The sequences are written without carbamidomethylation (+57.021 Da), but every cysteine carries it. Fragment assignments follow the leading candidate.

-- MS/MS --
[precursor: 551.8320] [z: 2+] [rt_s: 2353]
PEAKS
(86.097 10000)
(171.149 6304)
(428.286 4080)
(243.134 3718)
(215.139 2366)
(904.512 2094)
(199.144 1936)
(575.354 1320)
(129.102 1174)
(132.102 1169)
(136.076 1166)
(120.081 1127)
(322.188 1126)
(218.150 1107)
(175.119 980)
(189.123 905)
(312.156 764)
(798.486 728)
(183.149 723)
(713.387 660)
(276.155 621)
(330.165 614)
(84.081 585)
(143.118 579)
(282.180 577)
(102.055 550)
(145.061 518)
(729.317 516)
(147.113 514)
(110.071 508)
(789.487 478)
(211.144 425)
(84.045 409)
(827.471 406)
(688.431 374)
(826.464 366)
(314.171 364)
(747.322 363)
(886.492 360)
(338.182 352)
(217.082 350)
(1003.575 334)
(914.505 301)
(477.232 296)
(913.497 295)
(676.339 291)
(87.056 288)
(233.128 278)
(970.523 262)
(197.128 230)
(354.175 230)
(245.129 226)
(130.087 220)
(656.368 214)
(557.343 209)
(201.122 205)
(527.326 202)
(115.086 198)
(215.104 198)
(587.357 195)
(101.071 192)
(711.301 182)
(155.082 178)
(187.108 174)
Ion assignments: 147.113 is y1 | 218.150 is y2 | 428.286 is y4 | 575.354 is y5 | 789.487 is y7 | 904.512 is y8 | 1003.575 is y9 | 199.144 is b2 | 314.171 is b3 | 129.102 is y1-H2O | 130.087 is y1-NH3 | 201.122 is y2-NH3 | 171.149 is a2 | 183.149 is internal PI-CO | 187.108 is internal VD-CO | 197.128 is internal TL-H2O | 211.144 is internal PI | 215.104 is internal VD | 215.139 is internal TL | 217.082 is internal DT | 245.129 is internal FP | 282.180 is internal PIA | 312.156 is internal DTL-H2O | 330.165 is internal DTL | 477.232 is internal DTLF | 84.081 is imm. K-NH3 | 86.097 is imm. L/I | 120.081 is imm. F
Possible identities:
- VVDTLFPIAK - 99%
PTMs: none
Elemental formula: C53H87N11O14
Precursor error: +5.5 ppm
Share of listed intensity explained: 66%
Bonds covered: 7 of 9
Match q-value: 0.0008
Protein: V-type ATP synthase alpha chain (atpA, E6MFQ2)
Position in protein: 221-230
Observed mass: 1101.649 Da
Order taken from the database: T4-L5, P7-I8

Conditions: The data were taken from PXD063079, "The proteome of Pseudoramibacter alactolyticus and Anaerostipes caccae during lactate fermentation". Species listed for the study: Anaerostipes caccae and Pseudoramibacter alactolyticus. Sample details: material: cells; time: mid-exponential phase. Digestion protease: trypsin. Note that the data were acquired on Q Exactive with HCD fragmentation.